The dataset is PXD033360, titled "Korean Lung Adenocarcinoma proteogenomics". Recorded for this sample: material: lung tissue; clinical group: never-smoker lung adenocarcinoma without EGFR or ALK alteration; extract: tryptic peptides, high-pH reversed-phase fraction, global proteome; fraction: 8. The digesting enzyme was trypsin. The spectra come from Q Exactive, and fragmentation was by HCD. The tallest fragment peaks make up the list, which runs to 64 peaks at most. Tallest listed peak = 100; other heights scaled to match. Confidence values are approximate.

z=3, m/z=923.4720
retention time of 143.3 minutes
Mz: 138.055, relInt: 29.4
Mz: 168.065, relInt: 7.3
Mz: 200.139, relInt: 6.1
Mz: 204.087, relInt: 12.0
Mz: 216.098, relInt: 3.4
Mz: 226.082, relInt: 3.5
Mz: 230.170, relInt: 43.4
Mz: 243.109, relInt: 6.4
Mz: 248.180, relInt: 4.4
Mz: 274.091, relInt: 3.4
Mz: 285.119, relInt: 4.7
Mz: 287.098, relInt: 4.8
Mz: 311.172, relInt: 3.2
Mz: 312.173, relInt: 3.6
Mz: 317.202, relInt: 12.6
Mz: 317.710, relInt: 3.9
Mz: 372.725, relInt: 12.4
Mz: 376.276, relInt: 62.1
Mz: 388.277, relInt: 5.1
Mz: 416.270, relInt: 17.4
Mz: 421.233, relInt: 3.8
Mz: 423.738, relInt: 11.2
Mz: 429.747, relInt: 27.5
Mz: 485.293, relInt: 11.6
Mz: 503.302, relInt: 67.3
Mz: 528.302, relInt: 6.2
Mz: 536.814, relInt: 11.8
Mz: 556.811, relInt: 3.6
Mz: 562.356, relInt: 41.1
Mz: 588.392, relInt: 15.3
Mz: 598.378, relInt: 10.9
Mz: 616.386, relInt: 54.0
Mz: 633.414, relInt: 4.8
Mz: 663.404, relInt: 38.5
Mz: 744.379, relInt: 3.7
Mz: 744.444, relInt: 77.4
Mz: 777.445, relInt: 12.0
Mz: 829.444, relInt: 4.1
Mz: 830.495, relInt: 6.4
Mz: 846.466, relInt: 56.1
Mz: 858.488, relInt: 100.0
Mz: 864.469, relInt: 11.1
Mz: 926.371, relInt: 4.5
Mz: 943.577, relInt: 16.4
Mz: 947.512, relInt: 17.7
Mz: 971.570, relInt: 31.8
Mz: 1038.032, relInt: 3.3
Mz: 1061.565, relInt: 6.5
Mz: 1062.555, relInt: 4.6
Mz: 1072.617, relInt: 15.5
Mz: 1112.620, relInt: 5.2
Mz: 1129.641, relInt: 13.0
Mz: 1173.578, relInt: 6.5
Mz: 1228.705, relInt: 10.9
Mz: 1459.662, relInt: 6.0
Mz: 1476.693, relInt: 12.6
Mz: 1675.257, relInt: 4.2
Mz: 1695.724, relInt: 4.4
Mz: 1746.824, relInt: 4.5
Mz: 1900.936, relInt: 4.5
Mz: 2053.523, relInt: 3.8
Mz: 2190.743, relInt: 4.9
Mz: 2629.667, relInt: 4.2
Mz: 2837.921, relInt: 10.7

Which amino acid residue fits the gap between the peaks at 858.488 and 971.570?
Difference 113.082, in line with leucine or isoleucine (L/I) (residue mass 113.084).

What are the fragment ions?
376.276: y1 | 562.356: y2 | 663.404: y3 | 777.445: y4 | 864.469: y5 | 317.202: b1 | 416.270: b2 | 503.302: b3 | 616.386: b4 | 744.444: b5 | 858.488: b6 | 971.570: b7 | 1072.617: b8 | 1129.641: b9 | 1228.705: b10 | 846.466: y5-H2O | 423.738: y5-H2O++ | 947.512: y6-CH4SO | 1476.693: y11-CH4SO | 485.293: b3-H2O | 598.378: b4-H2O | 1112.620: b9-NH3 | 388.277: a2 | 588.392: a4 | 830.495: a6 | 943.577: a7 | 216.098: internal-NT | 243.109: internal-QN | 287.098: internal-GND | 230.170: whole tag

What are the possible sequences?
(tmt)-SVSIQNITGVGNDENM(ox)SNTWK(tmt)
Confidence: 99%

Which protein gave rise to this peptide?
A-kinase anchor protein 13 (AKAP13, Q12802), residues 1904 to 1924.

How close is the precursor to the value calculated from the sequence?
m/z (calc) = 923.4690; error = +3.2 ppm.

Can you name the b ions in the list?
b1, b2, b3, b4, b5, b6, b7, b8, b9 and b10.

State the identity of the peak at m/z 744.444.
The peak at m/z 744.444 is the ion b5, which here means the first 5 residues (SVSIQ), charge 1+.